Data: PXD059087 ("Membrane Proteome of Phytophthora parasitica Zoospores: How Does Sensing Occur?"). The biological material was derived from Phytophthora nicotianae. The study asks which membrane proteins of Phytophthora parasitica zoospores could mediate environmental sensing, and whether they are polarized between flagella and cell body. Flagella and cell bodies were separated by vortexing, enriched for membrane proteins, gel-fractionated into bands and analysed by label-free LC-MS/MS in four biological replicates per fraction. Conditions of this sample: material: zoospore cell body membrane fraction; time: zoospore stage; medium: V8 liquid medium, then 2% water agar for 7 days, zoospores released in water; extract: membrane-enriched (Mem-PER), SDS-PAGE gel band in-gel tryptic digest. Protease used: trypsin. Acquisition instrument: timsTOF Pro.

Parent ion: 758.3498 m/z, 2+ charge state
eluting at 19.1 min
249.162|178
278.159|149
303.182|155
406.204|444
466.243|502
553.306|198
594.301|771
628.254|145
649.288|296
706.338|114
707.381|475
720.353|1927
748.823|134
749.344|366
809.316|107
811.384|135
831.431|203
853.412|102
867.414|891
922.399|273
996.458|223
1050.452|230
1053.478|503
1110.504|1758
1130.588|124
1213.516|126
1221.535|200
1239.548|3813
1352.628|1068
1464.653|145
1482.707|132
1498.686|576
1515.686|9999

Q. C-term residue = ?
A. Arginine, written R.

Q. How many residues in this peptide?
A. Peptide length = 13 residues.

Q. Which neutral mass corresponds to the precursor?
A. Neutral mass: 1514.685 Da; formula: (m/z − 1.00728) × 2.

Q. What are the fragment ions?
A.
303.182  y3
466.243  y4
594.301  y5
707.381  y6
867.414  y7
996.458  y8
1053.478  y9
1110.504  y10
1239.548  y11
1352.628  y12
406.204  b3
649.288  b6
809.316  b7
922.399  b8
1050.452  b9
1213.516  b10
1221.535  y11-H2O
249.162  a2
749.344  prec-H2O²⁺
1515.686  prec

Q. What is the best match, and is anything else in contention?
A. YLEGGEC(cam)IQYGAR
Reliability: high, 99%

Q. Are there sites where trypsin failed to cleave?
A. Count: 0.

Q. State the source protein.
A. Electron transfer flavoprotein-ubiquinone oxidoreductase (L914_13662, W2IK50), residues 335 to 347; the same sequence is also encoded elsewhere (other genes: 2).

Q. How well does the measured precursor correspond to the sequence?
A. That is an error of +1.8 ppm, since the calculated m/z is 758.3485.